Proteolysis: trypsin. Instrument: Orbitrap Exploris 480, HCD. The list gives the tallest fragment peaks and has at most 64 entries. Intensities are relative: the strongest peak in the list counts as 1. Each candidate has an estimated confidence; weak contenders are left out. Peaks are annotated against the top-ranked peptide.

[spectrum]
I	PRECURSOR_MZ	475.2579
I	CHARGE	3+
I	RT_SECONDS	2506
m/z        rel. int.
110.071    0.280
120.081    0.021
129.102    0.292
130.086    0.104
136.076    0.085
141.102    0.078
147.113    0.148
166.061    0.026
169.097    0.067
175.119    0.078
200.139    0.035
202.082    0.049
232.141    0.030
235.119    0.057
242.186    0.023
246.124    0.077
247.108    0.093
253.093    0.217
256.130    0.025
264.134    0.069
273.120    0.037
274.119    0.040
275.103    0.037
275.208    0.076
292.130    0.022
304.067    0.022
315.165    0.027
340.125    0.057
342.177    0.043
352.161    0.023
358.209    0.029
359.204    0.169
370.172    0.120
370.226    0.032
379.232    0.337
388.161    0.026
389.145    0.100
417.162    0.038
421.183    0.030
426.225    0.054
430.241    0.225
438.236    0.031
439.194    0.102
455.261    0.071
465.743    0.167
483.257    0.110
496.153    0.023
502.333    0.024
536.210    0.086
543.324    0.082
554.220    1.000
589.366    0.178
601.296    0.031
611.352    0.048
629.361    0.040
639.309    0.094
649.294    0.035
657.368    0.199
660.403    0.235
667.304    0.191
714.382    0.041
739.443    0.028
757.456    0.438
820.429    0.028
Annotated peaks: immonium H = 110.071, y1-H2O = 129.102, y1-NH3 = 130.086, int(PA-CO) = 141.102, y1 = 147.113, int(PA) = 169.097, int(SN) = 202.082, int(IK) = 242.186, b2 = 253.093, int(PAS) = 256.130, int(ASN) = 273.120, y2 = 275.208, int(SNI) = 315.165, b3 = 340.125, int(PASN) = 370.172, y7-H2O²⁺ = 370.226, y7²⁺ = 379.232, int(DSVD) = 417.162, b4-H2O = 421.183, b4 = 439.194, int(PASNI) = 483.257, y4 = 502.333, b5-H2O = 536.210, b5 = 554.220, y5 = 589.366, int(PASNIK) = 611.352, a6 = 639.309, b6-H2O = 649.294, y6 = 660.403, b6 = 667.304, y7-H2O = 739.443, y7 = 757.456
Proposed sequence: HDSVDIPASNIKK
Reliability: 0.99
Next best: nothing close
Chemical formula: C61H102N18O21; Calculated monoisotopic mass: 1422.7467 Da; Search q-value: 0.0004; Observed mass: 1422.752 Da